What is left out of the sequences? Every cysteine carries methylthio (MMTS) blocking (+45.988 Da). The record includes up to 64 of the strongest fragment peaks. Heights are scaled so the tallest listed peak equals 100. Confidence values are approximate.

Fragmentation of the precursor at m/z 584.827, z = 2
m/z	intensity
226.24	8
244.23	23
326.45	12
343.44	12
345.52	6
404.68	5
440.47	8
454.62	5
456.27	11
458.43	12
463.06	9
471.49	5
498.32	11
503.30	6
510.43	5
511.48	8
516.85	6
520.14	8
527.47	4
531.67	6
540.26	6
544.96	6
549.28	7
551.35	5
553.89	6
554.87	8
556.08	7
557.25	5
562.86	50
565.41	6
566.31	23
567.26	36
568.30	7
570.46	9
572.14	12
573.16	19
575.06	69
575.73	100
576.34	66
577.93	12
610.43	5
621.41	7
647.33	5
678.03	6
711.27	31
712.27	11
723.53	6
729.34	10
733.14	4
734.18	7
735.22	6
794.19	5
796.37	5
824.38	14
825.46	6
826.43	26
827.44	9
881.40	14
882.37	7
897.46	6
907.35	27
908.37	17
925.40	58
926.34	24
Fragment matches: 575.73 prec-H2O++; 925.40 b8; 711.27 b6; 907.35 b8-H2O; 826.43 y8; 926.34 b8 13C; 244.23 y2; 824.38 b7; 712.27 b6 13C; 729.34 y7; 827.44 y8 13C; 825.46 b7 13C; 897.46 a8; 796.37 a7
Ranking:
* WRPAAEITPK (99%)
Mods: none; Theoretical neutral mass: 1167.6400 Da; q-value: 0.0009; Organism: Bemisia tabaci; Precursor neutral mass: 1167.639 Da; Order not fixed by the main ion series: W1-R2, A4-E6, P9-K10

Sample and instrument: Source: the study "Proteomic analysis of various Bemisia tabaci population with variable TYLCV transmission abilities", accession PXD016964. Sample: Bemisia tabaci. Whole-body proteomes of nine laboratory-reared whitefly populations from two cryptic species (MEAM1 and MED) differing in their ability to transmit Tomato yellow leaf curl virus were compared. The aim was to find insect and bacterial symbiont proteins associated with efficient virus transmission, with three biological and three technical replicates per population. Sample details: material: whole adult insects; medium: cotton seedlings. Protease for the digest: trypsin. Instrument used: LTQ Orbitrap Velos. MS2 resolution: low (0.5 m/z tolerance).